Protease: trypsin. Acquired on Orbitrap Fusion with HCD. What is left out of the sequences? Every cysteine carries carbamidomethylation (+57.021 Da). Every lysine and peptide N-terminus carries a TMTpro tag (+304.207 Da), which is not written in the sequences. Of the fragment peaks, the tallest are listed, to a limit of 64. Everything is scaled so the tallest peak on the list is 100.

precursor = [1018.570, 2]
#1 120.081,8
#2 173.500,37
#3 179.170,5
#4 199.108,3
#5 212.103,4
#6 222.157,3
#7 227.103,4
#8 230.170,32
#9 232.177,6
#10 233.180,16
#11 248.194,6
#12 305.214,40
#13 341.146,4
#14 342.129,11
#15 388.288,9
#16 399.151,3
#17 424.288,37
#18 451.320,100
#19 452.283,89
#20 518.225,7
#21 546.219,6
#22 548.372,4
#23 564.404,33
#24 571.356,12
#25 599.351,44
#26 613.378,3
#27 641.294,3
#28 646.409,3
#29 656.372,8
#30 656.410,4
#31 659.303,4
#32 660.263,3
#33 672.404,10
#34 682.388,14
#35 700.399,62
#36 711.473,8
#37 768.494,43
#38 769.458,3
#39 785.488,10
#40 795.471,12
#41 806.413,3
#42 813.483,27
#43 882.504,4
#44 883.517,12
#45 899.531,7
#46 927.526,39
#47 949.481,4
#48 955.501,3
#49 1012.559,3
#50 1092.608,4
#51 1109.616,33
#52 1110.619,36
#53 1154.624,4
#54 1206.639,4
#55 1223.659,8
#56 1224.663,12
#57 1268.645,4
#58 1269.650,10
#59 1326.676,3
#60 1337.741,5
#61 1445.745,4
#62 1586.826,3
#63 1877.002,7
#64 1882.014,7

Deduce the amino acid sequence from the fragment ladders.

Taking the precursor at m/z 1018.570 with its charge of 2+, we get a neutral mass of 2035.125 Da.

y ladder (C-terminus first), start = water + proton (19.018):
y1 451.320: +432.302 = K(+304.21)
y2 564.404: +113.084 = L/I
y3 711.473: +147.069 = F
y4 768.494: +57.021 = G
y5 883.517: +115.023 = D
y6 1012.559: +129.042 = E
y7 1109.616: +97.057 = P
y8 1223.659: +114.043 = N
End of the y ladder to MH+: 812.47 = an unassigned stretch

b series, read from the N-terminus, beginning at a proton (1.007):
b1 452.283: +451.276 = F with the terminal +304.21
b2 599.351: +147.068 = F
b3 700.399: +101.048 = T
b4 813.483: +113.084 = L/I
b5 927.526: +114.043 = N
b ion 1268.645: +341.119 = an unassigned stretch

Record: peptide FFTINPEDGFIK, matched; mass 2035.128 Da, calculated. These steps cannot tell L from I.

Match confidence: very strong
Fragment matches: 451.320 is y1 | 452.283 is b1 | 700.399 is b3 | 599.351 is b2 | 768.494 is y4 | 305.214 is intact tag | 927.526 is b5 | 424.288 is a1 | 1110.619 is y7 isotope | 564.404 is y2 | 1109.616 is y7 | 813.483 is b4 | 682.388 is b3-H2O | 795.471 is b4-H2O | 571.356 is a2 | 1224.663 is y8 isotope | 883.517 is y5 | 342.129 is internal-PED | 785.488 is a4 | 672.404 is a3 | 1223.659 is y8 | 711.473 is y3 | 120.081 is immonium F | 899.531 is a5 | 546.219 is internal-PEDGF | 659.303 is internal-PEDGFI | 227.103 is internal-PE | 1268.645 is b8 | 341.146 is internal-NPE | 212.103 is internal-NP | 1206.639 is y8-NH3 | 199.108 is internal-PE-CO | 399.151 is internal-PEDG | 1012.559 is y6